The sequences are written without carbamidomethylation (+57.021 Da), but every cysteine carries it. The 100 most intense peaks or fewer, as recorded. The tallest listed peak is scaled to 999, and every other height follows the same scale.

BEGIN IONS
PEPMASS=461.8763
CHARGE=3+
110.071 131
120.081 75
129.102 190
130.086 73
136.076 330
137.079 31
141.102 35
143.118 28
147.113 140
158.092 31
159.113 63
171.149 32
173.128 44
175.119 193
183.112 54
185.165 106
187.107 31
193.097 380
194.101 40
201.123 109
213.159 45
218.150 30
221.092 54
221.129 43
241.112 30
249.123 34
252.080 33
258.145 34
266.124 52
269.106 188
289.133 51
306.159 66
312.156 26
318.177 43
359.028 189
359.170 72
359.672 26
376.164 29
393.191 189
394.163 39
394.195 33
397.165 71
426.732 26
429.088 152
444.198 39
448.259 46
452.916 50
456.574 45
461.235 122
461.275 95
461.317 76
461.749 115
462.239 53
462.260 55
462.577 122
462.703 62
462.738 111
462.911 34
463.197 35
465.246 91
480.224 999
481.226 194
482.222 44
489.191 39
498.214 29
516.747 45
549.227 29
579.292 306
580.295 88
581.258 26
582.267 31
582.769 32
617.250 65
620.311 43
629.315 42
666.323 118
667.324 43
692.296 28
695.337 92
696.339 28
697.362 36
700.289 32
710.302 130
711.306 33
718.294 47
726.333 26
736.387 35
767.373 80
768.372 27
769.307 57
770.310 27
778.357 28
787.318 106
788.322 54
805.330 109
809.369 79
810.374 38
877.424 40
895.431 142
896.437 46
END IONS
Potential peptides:
1) GYMHQTSVSSMR (high)
Modifications: none
Theoretical neutral mass: 1382.6071 Da
Error: -0.0 ppm
Peptide ends: one end was not made by the enzyme
Matched peaks: 110.07 immonium H, 136.08 immonium Y, 137.08 immonium Y isotope, 158.09 y1-NH3+, 159.11 internal-SV-CO, 175.12 y1+, 187.11 internal-SV, 193.10 a2+, 194.10 a2+ isotope, 221.09 b2+, 241.11 internal-MH-CO, 266.12 internal-HQ, 269.11 internal-MH, 289.13 y2-NH3+, 306.16 y2+, 376.16 y3-NH3+, 393.19 y3+, 394.16 b7-H2O++, 394.20 y3+ isotope, 397.17 internal-MHQ, 480.22 y4+, 481.23 y4+ isotope, 489.19 b4+, 498.21 internal-MHQT, 516.75 y9++, 579.29 y5+, 580.30 y5+ isotope, 582.27 y10++, 582.77 y10++ isotope, 617.25 b5+, 666.32 y6+, 667.32 y6+ isotope, 700.29 b6-H2O+, 718.29 b6+, 767.37 y7+, 768.37 y7+ isotope, 787.32 b7-H2O+, 788.32 b7-H2O+ isotope, 805.33 b7+, 877.42 y8-H2O+, 895.43 y8+, 896.44 y8+ isotope

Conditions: The analysed material came from Homo sapiens. The sample: material: laser-microdissected glomeruli from FFPE kidney allograft biopsy. Protein digestion was performed with trypsin. Instrument used: Orbitrap Fusion Lumos.